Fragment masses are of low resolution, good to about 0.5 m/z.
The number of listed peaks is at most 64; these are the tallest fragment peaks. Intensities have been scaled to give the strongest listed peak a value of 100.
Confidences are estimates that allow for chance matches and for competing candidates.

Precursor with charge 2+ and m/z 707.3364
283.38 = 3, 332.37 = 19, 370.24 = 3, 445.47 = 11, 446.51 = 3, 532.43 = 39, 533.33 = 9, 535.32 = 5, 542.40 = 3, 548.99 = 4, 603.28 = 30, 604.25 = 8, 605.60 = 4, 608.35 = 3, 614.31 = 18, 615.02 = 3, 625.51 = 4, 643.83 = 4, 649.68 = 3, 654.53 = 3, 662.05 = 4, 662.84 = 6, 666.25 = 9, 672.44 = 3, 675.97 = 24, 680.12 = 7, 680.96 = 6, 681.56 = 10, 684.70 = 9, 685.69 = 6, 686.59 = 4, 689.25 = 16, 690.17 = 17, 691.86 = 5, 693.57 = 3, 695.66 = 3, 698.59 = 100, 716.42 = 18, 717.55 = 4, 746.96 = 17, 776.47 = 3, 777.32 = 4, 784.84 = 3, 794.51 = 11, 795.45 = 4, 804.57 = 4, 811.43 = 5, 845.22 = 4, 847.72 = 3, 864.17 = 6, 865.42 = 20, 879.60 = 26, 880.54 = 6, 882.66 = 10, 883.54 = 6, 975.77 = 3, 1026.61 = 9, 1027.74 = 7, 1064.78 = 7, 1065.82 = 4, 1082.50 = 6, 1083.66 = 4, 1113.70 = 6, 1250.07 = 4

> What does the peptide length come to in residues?
Length: 13 residues.

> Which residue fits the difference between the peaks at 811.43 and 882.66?
Delta = 71.23; match: alanine (A) (residue mass 71.04).

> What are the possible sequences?
ADNSM(+15.99)YLASLGQK [99%]

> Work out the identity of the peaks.
283.38 b3-H2O, 332.37 y3, 370.24 b4-H2O, 445.47 y4, 446.51 y4 isotope, 532.43 y5, 533.33 y5 isotope, 535.32 b5, 603.28 y6, 604.25 y6 isotope, 614.31 y11^2, 698.59 precursor-H2O^2, 716.42 y7, 717.55 y7 isotope, 794.51 b7-NH3, 795.45 b7-NH3 isotope, 811.43 b7, 865.42 b8-NH3, 879.60 y8, 880.54 y8 isotope, 882.66 b8, 883.54 b8 isotope, 1026.61 y9, 1082.50 b10, 1083.66 b10 isotope, 1113.70 y10

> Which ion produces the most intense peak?
For m/z 698.59, the assignment is precursor-H2O^2: the whole peptide after loss of water.

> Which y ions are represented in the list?
y3, y4, y5, y6, y7, y8, y9, y10 and y11.

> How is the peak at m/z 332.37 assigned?
The ion observed at m/z 332.37 is y3. It represents the last 3 residues (GQK), charge 1+.